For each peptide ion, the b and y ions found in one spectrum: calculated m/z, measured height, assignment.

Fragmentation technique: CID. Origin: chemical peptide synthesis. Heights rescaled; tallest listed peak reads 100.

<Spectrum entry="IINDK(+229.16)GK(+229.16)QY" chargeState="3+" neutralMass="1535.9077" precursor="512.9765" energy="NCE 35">
<mass>182.081 227.175 310.140 341.218 407.255 435.766 456.245 541.342 598.856 614.395 655.877 667.398 678.424 712.419 724.419</mass>
<height>2.0 10.0 6.0 4.0 15.0 5.0 3.0 13.0 23.0 53.0 100.0 2.0 5.0 5.0 15.0</height>
<annotation>"y1" "b2" "y2" "b3" "b5^2" "b6^2" "b4" "y5^2" "y6^2" "b7^2" "y7^2" "y3" "b8^2" "y8^2" "y4"</annotation>
</Spectrum>

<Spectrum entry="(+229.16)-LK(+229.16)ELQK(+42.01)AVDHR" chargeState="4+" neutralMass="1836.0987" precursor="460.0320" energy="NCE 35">
<mass>156.593 175.119 214.106 263.640 299.159 312.178 350.760 384.212 414.272 415.281 427.205 437.952 448.241 471.823 504.783 509.317 526.273 535.852 555.003 597.310 620.905 656.424 705.958 763.471 767.416</mass>
<height>2.0 4.0 3.0 7.0 6.0 25.0 3.0 11.0 100.0 30.0 30.0 9.0 3.0 22.0 2.0 1.0 57.0 44.0 5.0 40.0 60.0 42.0 4.0 8.0 11.0</height>
<annotation>"y2^2" "y1" "y3^2" "y4^2" "y5^2" "y2" "b2^2" "y6^2" "b6^3" "b3^2" "y3" "b7^3" "y7^2" "b4^2" "y8^2" "b9^3" "y4" "b5^2" "b10^3" "y5" "b6^2" "b7^2" "b8^2" "b9^2" "y6"</annotation>
</Spectrum>

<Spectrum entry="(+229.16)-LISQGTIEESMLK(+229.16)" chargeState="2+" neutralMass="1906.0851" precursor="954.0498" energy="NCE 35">
<mass>343.254 376.276 456.338 483.262 489.360 539.804 543.370 590.328 618.839 620.400 671.429 682.868 707.432 728.450 782.926 829.498 836.475 942.582 965.518 1071.625 1078.602 1179.649 1200.667 1236.671 1287.699 1364.729 1418.740 1451.761 1531.824 1564.845</mass>
<height>82.5 100.0 74.6 1.6 46.0 1.6 41.3 9.5 23.8 23.8 49.2 3.2 88.9 38.1 4.8 42.8 81.0 27.0 52.4 52.4 30.2 20.6 52.4 96.8 36.5 19.0 33.3 90.5 61.9 39.7</height>
<annotation>"b1" "y1" "b2" "y6^2" "y2" "y7^2" "b3" "y8^2" "y9^2" "y3" "b4" "y10^2" "y4" "b5" "y12^2" "b6" "y5" "b7" "y6" "b8" "y7" "y8" "b9" "y9" "b10" "y10" "b11" "y11" "b12" "y12"</annotation>
</Spectrum>

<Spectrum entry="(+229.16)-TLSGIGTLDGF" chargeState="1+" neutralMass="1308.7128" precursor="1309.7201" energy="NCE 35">
<mass>444.302 531.334 588.355 701.440 758.461 859.509 972.593 1087.620 1144.641</mass>
<height>13.6 18.2 27.3 45.5 22.7 27.3 18.2 100.0 9.1</height>
<annotation>"b2" "b3" "b4" "b5" "b6" "b7" "b8" "b9" "b10"</annotation>
</Spectrum>

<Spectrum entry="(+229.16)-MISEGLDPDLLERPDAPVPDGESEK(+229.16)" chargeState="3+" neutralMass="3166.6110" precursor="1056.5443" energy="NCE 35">
<mass>361.211 376.276 474.295 505.318 545.285 561.327 592.350 629.330 690.369 735.370 747.391 778.414 849.950 860.475 893.441 898.477 955.990 975.502 990.494 991.509 1040.035 1048.539 1089.562 1097.065 1154.579 1186.615 1187.582 1195.609 1211.121 1239.632 1257.652 1288.641 1304.153 1396.678 1404.211 1469.732 1542.792 1625.833 1754.876 1795.946</mass>
<height>4.0 27.0 2.0 2.0 7.0 2.0 5.0 6.0 5.0 1.0 7.0 31.0 3.0 6.0 1.0 2.0 48.0 85.0 34.0 30.0 8.0 4.0 19.0 100.0 4.0 4.0 10.0 35.0 38.0 11.0 34.0 6.0 4.0 3.0 4.0 6.0 1.0 7.0 3.0 2.0</height>
<annotation>"b1" "y1" "b2" "y2" "y8^2" "b3" "y3" "y10^2" "b4" "y12^2" "b5" "y5" "b13^2" "b6" "y6" "b14^2" "b15^2" "b7" "y7" "b16^2" "b17^2" "y17^2" "y8" "y18^2" "y19^2" "y9" "b9" "b20^2" "y20^2" "y21^2" "y10" "b22^2" "y22^2" "b24^2" "y24^2" "y12" "b12" "y13" "y14" "b14"</annotation>
</Spectrum>

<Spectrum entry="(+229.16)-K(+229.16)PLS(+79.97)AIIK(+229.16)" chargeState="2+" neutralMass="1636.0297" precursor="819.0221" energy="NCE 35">
<mass>376.276 477.285 489.360 518.304 525.812 574.846 587.428 602.444 631.388 673.481 684.481 797.565 840.479 953.563 964.563 1035.600 1050.616 1148.684 1261.769</mass>
<height>54.0 2.0 23.0 3.0 5.0 10.0 100.0 10.0 60.0 40.0 5.0 49.0 2.0 29.0 3.0 2.0 44.0 13.0 16.0</height>
<annotation>"y1" "y6^2" "y2" "b5^2" "y7^2" "b6^2" "b1" "y3" "b7^2" "y4" "b2" "b3" "y5" "y6" "b4" "b5" "y7" "b6" "b7"</annotation>
</Spectrum>

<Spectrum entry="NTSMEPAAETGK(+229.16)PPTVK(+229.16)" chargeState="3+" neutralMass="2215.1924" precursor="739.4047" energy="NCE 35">
<mass>216.098 337.226 376.276 385.752 434.170 475.344 563.213 564.381 576.392 592.892 643.416 660.266 673.445 707.937 723.858 731.303 743.456 770.497 772.385 778.974 802.340 820.911 827.501 871.435 892.022 920.969 931.383 957.542 1001.058 1032.430 1446.710</mass>
<height>1.0 1.0 6.0 14.0 2.0 2.0 10.0 6.0 2.0 8.0 12.0 2.0 5.0 11.0 53.0 7.0 2.0 42.0 5.0 7.0 1.0 1.0 100.0 2.0 20.0 2.0 2.0 11.0 15.0 2.0 3.0</height>
<annotation>"b2" "y4^2" "y1" "y5^2" "b4" "y2" "b5" "y6^2" "y3" "y7^2" "y8^2" "b6" "y4" "y9^2" "b12^2" "b7" "y10^2" "y5" "b13^2" "y11^2" "b8" "b14^2" "y12^2" "b15^2" "y13^2" "b16^2" "b9" "y14^2" "y15^2" "b10" "b12"</annotation>
</Spectrum>

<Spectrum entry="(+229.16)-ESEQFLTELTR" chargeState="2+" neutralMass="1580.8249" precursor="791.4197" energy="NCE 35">
<mass>276.167 359.213 389.251 440.250 446.245 518.293 568.801 575.287 612.317 619.341 703.346 732.425 850.414 879.493 963.498 1007.552 1064.546 1136.595 1193.589 1223.627 1306.673 1407.720</mass>
<height>18.7 29.3 94.7 1.3 13.3 12.0 4.0 54.7 17.3 28.0 62.6 30.7 57.3 21.3 72.0 41.3 38.7 12.0 100.0 42.7 1.3 9.3</height>
<annotation>"y2" "b1" "y3" "y7^2" "b2" "y4" "y9^2" "b3" "y10^2" "y5" "b4" "y6" "b5" "y7" "b6" "y8" "b7" "y9" "b8" "y10" "b9" "b10"</annotation>
</Spectrum>